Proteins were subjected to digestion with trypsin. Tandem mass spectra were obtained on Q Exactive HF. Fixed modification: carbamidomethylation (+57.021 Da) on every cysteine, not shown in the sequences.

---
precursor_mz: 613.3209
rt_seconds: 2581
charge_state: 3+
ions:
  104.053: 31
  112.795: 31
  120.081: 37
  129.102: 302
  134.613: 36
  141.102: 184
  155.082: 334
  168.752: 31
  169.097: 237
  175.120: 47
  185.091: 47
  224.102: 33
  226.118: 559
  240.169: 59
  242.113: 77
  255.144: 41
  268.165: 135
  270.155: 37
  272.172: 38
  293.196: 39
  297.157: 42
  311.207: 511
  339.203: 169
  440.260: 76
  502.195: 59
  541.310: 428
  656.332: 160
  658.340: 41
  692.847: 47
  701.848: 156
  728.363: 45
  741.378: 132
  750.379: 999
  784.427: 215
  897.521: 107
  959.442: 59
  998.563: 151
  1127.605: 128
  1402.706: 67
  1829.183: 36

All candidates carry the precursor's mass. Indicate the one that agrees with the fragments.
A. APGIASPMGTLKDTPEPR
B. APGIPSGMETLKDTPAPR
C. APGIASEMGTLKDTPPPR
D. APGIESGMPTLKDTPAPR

Answer: B (APGIPSGMETLKDTPAPR).

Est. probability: 0.99
Annotated peaks:
mz,ion
750.379,y14++
226.118,b3
311.207,a4
541.310,y5
155.082,int PG
169.097,b2
784.427,y7
141.102,a2
339.203,b4
656.332,y6
701.848,y13++
998.563,y9
268.165,int PGI
741.378,y14-H2O++
1127.605,y10
897.521,y8
242.113,int PSG
440.260,y4
1402.706,y13
502.195,int PSGME
185.091,int PS
692.847,y13-H2O++
175.120,y1
255.144,y2-NH3
658.340,y12++
272.172,y2
224.102,int PSG-H2O
104.053,imm M